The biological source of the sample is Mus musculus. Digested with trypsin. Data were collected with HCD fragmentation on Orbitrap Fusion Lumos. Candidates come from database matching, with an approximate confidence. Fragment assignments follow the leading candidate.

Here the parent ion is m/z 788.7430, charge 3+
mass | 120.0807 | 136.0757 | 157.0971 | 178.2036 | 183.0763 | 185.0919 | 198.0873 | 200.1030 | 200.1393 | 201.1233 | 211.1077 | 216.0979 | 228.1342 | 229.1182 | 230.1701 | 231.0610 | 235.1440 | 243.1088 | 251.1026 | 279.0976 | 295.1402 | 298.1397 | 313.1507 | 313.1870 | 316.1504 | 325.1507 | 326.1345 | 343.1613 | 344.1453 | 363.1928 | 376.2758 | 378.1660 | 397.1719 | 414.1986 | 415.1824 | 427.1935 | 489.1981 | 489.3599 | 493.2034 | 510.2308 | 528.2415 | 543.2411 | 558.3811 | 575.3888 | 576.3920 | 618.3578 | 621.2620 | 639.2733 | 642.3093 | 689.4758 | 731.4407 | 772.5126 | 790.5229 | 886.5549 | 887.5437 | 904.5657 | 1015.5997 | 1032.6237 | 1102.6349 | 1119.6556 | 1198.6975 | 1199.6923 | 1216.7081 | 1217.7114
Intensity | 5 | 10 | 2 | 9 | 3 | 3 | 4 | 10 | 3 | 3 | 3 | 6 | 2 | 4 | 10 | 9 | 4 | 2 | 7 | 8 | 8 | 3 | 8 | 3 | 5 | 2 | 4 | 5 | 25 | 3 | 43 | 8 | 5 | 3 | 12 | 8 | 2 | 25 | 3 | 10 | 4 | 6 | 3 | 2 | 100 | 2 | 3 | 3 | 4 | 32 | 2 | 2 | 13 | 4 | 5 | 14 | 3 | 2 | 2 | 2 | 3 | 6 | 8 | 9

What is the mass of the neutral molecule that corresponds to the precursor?
Take the m/z, subtract 1.00728, multiply what remains by 3, and you get 2363.207 Da.

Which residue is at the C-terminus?
Lysine (K).

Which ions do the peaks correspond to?
376.2758  y1
489.3599  y2
576.3920  y3
689.4758  y4
790.5229  y5
904.5657  y6
1032.6237  y7
1119.6556  y8
1216.7081  y9
231.0610  b2
344.1453  b3
415.1824  b4
543.2411  b5
642.3093  b6
558.3811  y3-18
772.5126  y5-18
886.5549  y6-18
887.5437  y6-17
1015.5997  y7-17
1102.6349  y8-17
1198.6975  y9-18
1199.6923  y9-17
326.1345  b3-18
397.1719  b4-18
316.1504  a3
157.0971  int. PS-28
185.0919  int. PS
198.0873  int. SQ-18
200.1030  int. AQ
200.1393  int. QV-28
201.1233  int. IS
216.0979  int. SQ
228.1342  int. QV
229.1182  int. DI
243.1088  int. QN
251.1026  int. DY-28
279.0976  int. DY
295.1402  int. PSQ-18
313.1507  int. PSQ
313.1870  int. IAQ
343.1613  int. QVD
378.1660  int. VDY
414.1986  int. AQVD
427.1935  int. PSQN
528.2415  int. PSQNT
136.0757  imm. Y
230.1701  whole tag
1217.7114  y9 iso1

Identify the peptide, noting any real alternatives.
1. DDIAQVDYVEPSQNTISLK(tmt), very high